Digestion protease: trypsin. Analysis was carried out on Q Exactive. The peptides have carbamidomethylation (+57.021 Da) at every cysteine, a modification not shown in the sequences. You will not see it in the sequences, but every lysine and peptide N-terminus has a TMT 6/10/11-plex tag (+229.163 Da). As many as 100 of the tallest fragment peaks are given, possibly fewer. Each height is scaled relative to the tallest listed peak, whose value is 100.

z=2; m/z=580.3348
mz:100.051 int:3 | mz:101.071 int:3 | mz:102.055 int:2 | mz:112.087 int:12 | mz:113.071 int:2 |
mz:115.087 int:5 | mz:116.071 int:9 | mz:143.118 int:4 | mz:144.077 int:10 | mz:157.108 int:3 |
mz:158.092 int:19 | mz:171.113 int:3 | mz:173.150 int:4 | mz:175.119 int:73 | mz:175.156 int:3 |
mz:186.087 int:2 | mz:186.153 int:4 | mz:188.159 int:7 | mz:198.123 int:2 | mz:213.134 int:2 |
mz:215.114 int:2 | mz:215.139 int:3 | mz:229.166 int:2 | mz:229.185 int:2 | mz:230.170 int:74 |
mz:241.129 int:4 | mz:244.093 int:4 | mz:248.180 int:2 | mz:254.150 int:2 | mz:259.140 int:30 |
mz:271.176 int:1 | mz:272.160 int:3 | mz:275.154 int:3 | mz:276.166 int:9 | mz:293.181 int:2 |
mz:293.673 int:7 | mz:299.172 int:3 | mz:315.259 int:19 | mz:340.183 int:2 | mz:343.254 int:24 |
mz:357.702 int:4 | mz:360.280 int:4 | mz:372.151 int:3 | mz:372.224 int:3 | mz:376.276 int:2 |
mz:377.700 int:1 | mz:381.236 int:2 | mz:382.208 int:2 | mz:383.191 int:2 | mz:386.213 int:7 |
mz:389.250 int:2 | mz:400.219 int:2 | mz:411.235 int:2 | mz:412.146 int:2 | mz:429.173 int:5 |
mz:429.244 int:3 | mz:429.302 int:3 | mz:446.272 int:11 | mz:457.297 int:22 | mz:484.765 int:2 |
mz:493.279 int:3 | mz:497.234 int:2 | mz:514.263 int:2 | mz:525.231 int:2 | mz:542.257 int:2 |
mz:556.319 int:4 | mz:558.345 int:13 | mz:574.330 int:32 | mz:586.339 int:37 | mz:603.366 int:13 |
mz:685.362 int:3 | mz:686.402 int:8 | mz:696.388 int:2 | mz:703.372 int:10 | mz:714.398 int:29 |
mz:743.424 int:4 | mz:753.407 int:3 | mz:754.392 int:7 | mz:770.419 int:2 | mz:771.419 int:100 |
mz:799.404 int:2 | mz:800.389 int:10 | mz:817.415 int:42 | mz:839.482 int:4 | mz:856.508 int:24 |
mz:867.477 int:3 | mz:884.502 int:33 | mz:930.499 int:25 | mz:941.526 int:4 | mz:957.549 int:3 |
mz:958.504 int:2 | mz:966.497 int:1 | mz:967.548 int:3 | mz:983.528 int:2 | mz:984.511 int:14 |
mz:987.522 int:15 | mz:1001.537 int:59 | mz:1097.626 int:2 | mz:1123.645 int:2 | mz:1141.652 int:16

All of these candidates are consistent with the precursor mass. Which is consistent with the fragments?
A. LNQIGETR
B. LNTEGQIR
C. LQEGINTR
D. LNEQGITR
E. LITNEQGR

The answer is LNEQGITR, option D. How many b and y ions match? 7 for A, 6 for B, 5 for C, 13 for D and 3 for E.

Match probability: 0.99
Peaks accounted for:
| m/z | ion |
|---|---|
| 175.12 | y1 |
| 276.17 | y2 |
| 389.25 | y3 |
| 446.27 | y4 |
| 574.33 | y5 |
| 703.37 | y6 |
| 817.42 | y7 |
| 343.25 | b1 |
| 457.30 | b2 |
| 586.34 | b3 |
| 714.40 | b4 |
| 771.42 | b5 |
| 884.50 | b6 |
| 157.11 | y1-H2O |
| 158.09 | y1-NH3 |
| 259.14 | y2-NH3 |
| 372.22 | y3-NH3 |
| 429.24 | y4-NH3 |
| 556.32 | y5-H2O |
| 685.36 | y6-H2O |
| 799.40 | y7-H2O |
| 800.39 | y7-NH3 |
| 696.39 | b4-H2O |
| 753.41 | b5-H2O |
| 754.39 | b5-NH3 |
| 867.48 | b6-NH3 |
| 967.55 | b7-H2O |
| 315.26 | a1 |
| 429.30 | a2 |
| 558.35 | a3 |
| 686.40 | a4 |
| 743.42 | a5 |
| 856.51 | a6 |
| 143.12 | int GI-CO |
| 171.11 | int GI |
| 186.09 | int QG |
| 215.14 | int IT |
| 244.09 | int NE |
| 254.15 | int GIT-H2O |
| 272.16 | int GIT |
| 299.17 | int QGI |
| 372.15 | int NEQ |
| 400.22 | int QGIT |
| 429.17 | int NEQG |
| 101.07 | immonium Q |
| 102.06 | immonium E |
| 112.09 | immonium R-NH3 |
| 230.17 | cleaved tag |